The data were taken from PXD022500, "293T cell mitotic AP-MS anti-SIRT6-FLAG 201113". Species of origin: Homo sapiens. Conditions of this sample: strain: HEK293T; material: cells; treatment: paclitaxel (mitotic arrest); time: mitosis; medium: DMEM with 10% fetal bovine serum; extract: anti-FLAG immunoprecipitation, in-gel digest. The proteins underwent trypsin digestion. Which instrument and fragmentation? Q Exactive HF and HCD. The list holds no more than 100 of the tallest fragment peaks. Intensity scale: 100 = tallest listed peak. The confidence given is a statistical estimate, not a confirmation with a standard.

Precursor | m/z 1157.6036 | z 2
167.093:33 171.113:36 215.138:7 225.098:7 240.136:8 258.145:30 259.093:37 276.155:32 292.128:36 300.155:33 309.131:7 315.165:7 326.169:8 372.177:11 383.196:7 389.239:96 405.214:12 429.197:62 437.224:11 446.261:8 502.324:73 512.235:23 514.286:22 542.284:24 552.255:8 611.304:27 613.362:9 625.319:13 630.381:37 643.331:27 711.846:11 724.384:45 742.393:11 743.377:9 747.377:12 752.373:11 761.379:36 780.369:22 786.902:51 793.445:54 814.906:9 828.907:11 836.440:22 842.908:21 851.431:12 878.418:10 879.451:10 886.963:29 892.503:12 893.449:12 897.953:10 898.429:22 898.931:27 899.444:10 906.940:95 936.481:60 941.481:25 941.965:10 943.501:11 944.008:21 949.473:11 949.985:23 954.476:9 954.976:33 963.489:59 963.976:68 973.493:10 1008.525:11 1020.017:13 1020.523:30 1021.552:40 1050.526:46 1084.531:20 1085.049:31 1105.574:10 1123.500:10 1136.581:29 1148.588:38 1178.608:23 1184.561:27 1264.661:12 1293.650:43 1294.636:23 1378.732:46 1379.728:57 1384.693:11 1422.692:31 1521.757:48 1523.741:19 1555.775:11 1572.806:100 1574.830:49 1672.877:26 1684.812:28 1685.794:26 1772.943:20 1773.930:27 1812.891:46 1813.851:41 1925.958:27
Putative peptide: GLEEITVH[+57.0215]NKDEVYQILEK (confidence 90%)
Modifications: carbamidomethylation on H8
Monoisotopic mass: 2313.1852 Da
Mass error: +3.2 ppm
Intensity explained: 74%
Backbone bonds with an ion: 17 of 18
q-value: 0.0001
Protein match: Kinesin-like protein KIF11 (KIF11, P52732)
Precursor neutral mass: 2313.193 Da
Order not shown by the fragments: G1-L2
Matched peaks:
171.113 b2
215.138 IT internal
258.145 y2-H2O
259.093 EE internal
276.155 y2
292.128 YQ internal
300.155 b3
309.131 H[+57.0215]N internal
372.177 LEE internal
389.239 y3
405.214 YQI internal
429.197 b4
437.224 H[+57.0215]NK internal
502.324 y4
514.286 a5
542.284 b5
552.255 H[+57.0215]NKD internal
613.362 y5-NH3
625.319 b6-H2O
630.381 y5
643.331 b6
711.846 b12(2+)
724.384 b7-H2O
742.393 b7
752.373 b13-H2O(2+)
761.379 b13(2+)
786.902 y12(2+)
793.445 y6
836.440 y13(2+)
842.908 b14(2+)
886.963 y14(2+)
892.503 y7
897.953 b15-H2O(2+)
898.429 b15-NH3(2+)
898.931 b15-NH3(2+) isotope
906.940 b15(2+)
936.481 b8
943.501 y15(2+)
944.008 y15(2+) isotope
954.476 b16-H2O(2+)
954.976 b16-NH3(2+)
963.489 b16(2+)
1020.017 b17(2+)
1020.523 b17(2+) isotope
1021.552 y8
1050.526 b9
1084.531 b18(2+)
1136.581 y9
1148.588 prec-H2O(2+)
1178.608 b10
1264.661 y10
1293.650 b11
1378.732 y11
1379.728 y11 isotope
1422.692 b12
1521.757 b13
1555.775 y12-NH3
1572.806 y12
1684.812 b14
1772.943 y14
1812.891 b15
1925.958 b16